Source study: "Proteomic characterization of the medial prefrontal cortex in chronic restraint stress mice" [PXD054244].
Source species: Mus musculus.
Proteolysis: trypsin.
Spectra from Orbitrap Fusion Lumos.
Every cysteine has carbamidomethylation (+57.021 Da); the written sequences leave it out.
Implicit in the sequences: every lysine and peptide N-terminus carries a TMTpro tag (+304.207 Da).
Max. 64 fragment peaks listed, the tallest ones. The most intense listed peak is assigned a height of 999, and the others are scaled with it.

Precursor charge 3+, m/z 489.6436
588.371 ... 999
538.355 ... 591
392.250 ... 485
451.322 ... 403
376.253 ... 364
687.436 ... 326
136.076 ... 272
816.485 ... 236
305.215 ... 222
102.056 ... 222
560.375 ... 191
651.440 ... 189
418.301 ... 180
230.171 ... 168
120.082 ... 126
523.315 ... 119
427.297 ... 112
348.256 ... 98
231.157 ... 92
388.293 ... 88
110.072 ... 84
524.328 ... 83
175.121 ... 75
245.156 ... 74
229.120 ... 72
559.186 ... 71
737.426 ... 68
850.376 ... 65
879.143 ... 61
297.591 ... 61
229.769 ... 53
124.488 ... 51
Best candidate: SPVVELSK [99%]
Modified residues: only the fixed ones; Mass error: +6.0 ppm; Bonds covered: 6 of 7; Protein: Beta-adrenergic receptor kinase 1 (Grk2, Q99MK8); Measured neutral mass: 1465.909 Da
Identified fragments:
- 102.056: immonium E
- 229.120: internal-VE
- 305.215: intact tag
- 392.250: b(1)
- 451.322: y(1)
- 538.355: y(2)
- 560.375: a(3)
- 588.371: b(3)
- 651.440: y(3)
- 687.436: b(4)
- 816.485: b(5)